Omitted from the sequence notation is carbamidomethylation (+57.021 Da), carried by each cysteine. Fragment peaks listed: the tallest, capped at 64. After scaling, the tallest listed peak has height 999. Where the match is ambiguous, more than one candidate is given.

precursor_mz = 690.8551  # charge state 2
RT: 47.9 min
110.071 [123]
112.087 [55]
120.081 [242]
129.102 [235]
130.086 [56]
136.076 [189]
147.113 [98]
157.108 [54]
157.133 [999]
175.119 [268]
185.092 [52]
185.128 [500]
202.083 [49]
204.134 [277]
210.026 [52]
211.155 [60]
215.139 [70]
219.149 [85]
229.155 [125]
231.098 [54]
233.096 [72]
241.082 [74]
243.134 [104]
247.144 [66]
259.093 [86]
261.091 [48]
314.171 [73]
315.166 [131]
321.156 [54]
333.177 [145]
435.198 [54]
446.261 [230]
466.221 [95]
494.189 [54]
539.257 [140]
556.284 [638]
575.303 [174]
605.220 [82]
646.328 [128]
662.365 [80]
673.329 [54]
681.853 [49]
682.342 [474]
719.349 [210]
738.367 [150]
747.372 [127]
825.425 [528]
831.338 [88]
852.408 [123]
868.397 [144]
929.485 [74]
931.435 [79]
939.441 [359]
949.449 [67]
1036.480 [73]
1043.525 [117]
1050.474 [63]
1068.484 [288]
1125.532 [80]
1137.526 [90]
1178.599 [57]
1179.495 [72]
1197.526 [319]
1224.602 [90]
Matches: {"RVNADYPLNYR": "near certain"}
Mods: none
Elemental formula: C61H93N19O18
Precursor error: +0.8 ppm
Intensity explained: 32%
Backbone bonds with an ion: 7 of 10
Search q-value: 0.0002
Measured neutral mass: 1379.696 Da
Peptide ends: one end was not made by the enzyme
Matched peaks: 175.119: y1, 662.365: y5, 825.425: y6, 1125.532: y9, 1224.602: y10, 556.284: b5, 719.349: b6, 929.485: b8, 1043.525: b9, 157.108: y1-H2O, 321.156: y2-NH3, 435.198: y3-NH3, 539.257: b5-NH3, 681.853: precursor-H2O(2+), 682.342: precursor-NH3(2+), 112.087: immonium R-NH3, 136.076: immonium Y

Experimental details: The digesting enzyme was trypsin. Run on Orbitrap Exploris 480, fragmented with HCD.